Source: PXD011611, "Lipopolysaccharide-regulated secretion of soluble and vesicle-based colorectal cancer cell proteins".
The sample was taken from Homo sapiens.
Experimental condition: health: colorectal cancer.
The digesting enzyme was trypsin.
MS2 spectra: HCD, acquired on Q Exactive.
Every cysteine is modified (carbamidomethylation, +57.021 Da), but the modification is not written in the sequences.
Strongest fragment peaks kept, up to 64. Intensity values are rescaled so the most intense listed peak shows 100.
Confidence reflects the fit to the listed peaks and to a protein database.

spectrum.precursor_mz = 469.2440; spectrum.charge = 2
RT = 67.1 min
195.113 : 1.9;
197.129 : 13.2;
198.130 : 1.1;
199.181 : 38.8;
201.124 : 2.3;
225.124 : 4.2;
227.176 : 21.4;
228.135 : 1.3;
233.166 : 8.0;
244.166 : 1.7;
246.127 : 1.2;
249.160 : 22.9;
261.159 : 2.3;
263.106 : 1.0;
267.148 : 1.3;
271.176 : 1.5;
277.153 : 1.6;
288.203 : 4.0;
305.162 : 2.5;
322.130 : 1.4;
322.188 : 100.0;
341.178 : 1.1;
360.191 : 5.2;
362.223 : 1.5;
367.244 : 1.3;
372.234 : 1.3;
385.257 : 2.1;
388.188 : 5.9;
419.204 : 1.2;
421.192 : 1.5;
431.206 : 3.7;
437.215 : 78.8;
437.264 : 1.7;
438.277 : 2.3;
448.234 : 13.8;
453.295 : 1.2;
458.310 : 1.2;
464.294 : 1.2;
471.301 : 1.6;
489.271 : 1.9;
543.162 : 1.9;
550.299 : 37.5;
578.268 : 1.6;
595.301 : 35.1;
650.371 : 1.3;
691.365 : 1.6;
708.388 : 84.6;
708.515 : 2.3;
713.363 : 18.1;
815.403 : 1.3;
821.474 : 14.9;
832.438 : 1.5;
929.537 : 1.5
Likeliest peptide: [-17.0265]-QLYIDFR - very high
Calculated monoisotopic mass: 936.4705 Da
Precursor mass error: +3.1 ppm
Bonds covered: 4 of 6
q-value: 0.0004
Protein match: Transforming growth factor beta-1 proprotein (TGFB1, P01137)
Residues: 297-303
Precursor neutral mass: 936.473 Da
Matched peaks:
197.129: a2
225.124: b2
249.160: int LY-CO
263.106: int DF
277.153: int LY
305.162: y2-NH3
322.188: y2
360.191: a3
388.188: b3
419.204: y3-H2O
437.215: y3
550.299: y4
713.363: y5